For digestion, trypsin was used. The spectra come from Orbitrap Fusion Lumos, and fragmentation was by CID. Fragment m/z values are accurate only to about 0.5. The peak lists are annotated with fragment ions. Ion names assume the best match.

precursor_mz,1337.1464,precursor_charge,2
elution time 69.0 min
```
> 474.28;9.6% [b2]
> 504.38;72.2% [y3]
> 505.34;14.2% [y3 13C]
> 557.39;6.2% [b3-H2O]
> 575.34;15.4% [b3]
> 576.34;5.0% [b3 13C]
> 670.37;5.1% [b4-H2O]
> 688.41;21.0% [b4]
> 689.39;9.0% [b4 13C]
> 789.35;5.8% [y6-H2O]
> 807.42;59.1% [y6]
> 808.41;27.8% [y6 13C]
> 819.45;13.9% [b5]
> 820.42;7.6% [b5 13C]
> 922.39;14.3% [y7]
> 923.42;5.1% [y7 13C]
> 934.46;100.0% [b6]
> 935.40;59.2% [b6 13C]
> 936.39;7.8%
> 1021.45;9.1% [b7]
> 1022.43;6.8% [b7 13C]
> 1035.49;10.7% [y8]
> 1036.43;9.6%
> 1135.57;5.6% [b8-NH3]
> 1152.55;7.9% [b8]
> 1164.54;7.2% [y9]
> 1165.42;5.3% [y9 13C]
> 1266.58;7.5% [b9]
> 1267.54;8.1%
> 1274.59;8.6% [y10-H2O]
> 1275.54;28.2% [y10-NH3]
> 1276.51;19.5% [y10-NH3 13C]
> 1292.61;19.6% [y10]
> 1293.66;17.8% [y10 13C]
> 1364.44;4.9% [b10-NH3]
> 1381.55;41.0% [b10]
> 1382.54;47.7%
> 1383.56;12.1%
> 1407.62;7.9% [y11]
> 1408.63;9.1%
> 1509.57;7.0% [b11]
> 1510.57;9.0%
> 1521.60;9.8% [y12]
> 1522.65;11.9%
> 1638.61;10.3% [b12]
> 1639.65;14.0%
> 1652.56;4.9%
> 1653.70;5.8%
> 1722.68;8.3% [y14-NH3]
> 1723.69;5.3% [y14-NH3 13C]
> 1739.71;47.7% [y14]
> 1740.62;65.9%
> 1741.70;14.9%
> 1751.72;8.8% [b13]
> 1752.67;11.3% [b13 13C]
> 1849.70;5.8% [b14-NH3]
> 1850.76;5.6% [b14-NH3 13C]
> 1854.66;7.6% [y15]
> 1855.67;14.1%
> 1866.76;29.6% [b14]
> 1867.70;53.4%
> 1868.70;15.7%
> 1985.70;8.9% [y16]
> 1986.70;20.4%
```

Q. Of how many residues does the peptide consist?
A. Residues: 20.

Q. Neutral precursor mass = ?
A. The expression (m/z − 1.00728) × 2 evaluates to 2672.278 Da.

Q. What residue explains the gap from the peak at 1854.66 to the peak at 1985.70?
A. Difference 131.04, in line with methionine (M) (residue mass 131.04).

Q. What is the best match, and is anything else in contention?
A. (tmt)-LMTIMDSMNDQELDSTDGAK(tmt)
Estimated confidence: confident

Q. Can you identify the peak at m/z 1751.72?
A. The peak at m/z 1751.72 is assigned to b13, which represents the first 13 residues (LMTIMDSMNDQEL), charge 1+.

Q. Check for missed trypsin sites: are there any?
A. No.